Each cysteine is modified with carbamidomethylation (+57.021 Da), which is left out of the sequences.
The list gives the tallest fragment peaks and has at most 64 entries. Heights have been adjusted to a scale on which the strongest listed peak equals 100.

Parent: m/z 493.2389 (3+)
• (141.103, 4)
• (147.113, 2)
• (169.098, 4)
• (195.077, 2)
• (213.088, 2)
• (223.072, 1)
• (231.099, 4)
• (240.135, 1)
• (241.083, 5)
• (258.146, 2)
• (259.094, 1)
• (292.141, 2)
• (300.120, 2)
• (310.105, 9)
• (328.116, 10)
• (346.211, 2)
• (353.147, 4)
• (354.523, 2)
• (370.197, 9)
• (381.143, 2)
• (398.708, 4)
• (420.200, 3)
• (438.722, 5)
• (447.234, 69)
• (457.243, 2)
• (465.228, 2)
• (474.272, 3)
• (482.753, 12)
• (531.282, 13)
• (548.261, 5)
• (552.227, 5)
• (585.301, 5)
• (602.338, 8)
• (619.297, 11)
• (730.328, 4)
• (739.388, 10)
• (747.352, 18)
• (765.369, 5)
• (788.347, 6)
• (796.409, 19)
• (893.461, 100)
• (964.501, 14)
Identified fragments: internal AP-CO at 141.103 | y1 at 147.113 | internal AP at 169.098 | a2 at 231.099 | internal APA at 240.135 | b2-H2O at 241.083 | y2-NH3 at 258.146 | b2 at 259.094 | internal PGH at 292.141 | b3-H2O at 328.116 | y3 at 346.211 | y6^2 at 370.197 | y7^2 at 398.708 | internal PGHQ at 420.200 | y8-NH3^2 at 438.722 | y8^2 at 447.234 | y4-NH3 at 457.243 | y4 at 474.272 | y9^2 at 482.753 | y10^2 at 531.282 | internal PGHQQ at 548.261 | y5-NH3 at 585.301 | internal PGHQQA at 619.297 | y6 at 739.388 | y7 at 796.409 | y8 at 893.461 | y9 at 964.501
Best candidate: EESAPAPGHQQAQK
How sure: 0.99
Close rivals: none
Modifications: none | Error: -0.6 ppm | Backbone bonds with an ion: 9 of 13 | From protein: Perilipin-1 (PLIN1, O60240) | Location: 197-210 | Taxon: Homo sapiens | Measured neutral mass: 1476.695 Da

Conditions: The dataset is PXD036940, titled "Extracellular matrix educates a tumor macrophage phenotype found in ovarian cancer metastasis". Source species: Homo sapiens. Recorded for this sample: clinical group: ovarian cancer metastasis; extract: ECM enrichment, urea solubilization, trypsin digest. The protease here was trypsin. Which instrument? Q Exactive.